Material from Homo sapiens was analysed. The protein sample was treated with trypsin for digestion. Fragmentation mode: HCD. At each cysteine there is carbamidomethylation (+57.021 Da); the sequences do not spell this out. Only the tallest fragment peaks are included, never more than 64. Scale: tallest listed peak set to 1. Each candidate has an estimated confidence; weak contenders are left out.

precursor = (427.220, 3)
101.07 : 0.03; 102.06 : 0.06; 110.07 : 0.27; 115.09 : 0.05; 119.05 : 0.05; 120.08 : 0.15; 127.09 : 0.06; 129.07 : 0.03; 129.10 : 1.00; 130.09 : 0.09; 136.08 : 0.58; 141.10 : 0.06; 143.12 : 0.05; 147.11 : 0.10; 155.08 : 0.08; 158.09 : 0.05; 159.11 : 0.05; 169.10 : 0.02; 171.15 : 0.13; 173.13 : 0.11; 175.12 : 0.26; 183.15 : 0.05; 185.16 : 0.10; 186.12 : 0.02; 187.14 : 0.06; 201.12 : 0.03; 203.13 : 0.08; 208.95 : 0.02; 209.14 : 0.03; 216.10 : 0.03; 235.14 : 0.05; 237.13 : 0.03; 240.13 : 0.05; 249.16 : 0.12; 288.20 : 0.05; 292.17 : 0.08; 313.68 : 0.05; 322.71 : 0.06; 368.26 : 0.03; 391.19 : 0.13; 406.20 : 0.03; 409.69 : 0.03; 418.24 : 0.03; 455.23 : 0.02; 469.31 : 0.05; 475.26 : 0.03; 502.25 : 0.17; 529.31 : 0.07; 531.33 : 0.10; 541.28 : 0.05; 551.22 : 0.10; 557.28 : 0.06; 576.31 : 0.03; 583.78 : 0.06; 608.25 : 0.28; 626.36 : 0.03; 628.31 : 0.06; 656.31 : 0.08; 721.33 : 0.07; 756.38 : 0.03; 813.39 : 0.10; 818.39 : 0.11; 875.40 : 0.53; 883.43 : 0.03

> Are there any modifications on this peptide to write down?
Negative.

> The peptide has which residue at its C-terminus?
Arginine, i.e. R.

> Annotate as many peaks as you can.
175.12 y(1), 391.19 y(3), 551.22 y(4), 608.25 y(5), 721.33 y(6), 818.39 y(7), 409.69 y(7)^2, 875.40 y(8), 502.25 y(9)^2, 583.78 y(10)^2, 203.13 b(3)^2, 158.09 y(1)-NH3, 249.16 a(2), 102.06 immonium E, 136.08 immonium Y

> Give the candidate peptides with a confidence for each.
- IYKGPLGCSER | 99%

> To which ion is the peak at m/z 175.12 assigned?
Ion y(1) is the peak at m/z 175.12: the last residue (R), charge 1+.